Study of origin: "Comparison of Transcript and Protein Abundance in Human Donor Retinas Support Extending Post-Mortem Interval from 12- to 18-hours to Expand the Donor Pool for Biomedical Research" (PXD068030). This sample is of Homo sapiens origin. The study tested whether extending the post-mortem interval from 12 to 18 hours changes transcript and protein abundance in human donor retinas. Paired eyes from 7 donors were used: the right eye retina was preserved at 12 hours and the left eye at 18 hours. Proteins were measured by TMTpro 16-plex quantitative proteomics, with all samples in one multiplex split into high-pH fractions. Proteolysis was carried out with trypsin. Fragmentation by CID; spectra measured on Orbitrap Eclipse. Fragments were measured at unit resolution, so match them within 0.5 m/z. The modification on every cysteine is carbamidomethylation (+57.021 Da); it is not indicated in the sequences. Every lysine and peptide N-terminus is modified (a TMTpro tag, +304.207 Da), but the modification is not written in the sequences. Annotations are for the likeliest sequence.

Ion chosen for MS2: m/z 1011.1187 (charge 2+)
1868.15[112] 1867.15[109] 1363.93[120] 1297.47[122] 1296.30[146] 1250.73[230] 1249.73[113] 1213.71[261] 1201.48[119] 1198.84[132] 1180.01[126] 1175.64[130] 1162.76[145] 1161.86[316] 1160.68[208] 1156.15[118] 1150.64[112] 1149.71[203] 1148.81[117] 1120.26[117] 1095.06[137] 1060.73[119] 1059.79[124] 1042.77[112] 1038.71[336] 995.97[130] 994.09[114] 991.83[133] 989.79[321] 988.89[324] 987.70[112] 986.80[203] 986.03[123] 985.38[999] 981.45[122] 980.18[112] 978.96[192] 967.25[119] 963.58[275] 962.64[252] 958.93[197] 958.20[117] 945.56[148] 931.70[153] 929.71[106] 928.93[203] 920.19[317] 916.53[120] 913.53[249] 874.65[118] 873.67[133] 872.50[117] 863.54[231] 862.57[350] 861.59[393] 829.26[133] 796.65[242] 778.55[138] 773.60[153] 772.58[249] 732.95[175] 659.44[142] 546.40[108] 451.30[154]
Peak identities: y1 +K 451.30, y5 861.59, y6 +T 962.64, y7 +W 1148.81, y8 +T 1249.73, b2 +LQ 546.40, b3 +L 659.44, b4 +L 772.58, b5 +T 873.67, b6 +W 1059.79, b7 +T 1160.68, y6-NH3 945.56, b6-NH3 1042.77, b4+i 773.60
Peptide call: LQLLTWTPLEAK
Est. probability: 0.90
Molecular formula: C83[13C]14H159N17[15N]4O24
Cleavages seen: 7 of 11
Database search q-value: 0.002
Residues whose order the peaks leave open: L1-Q2, P8-A11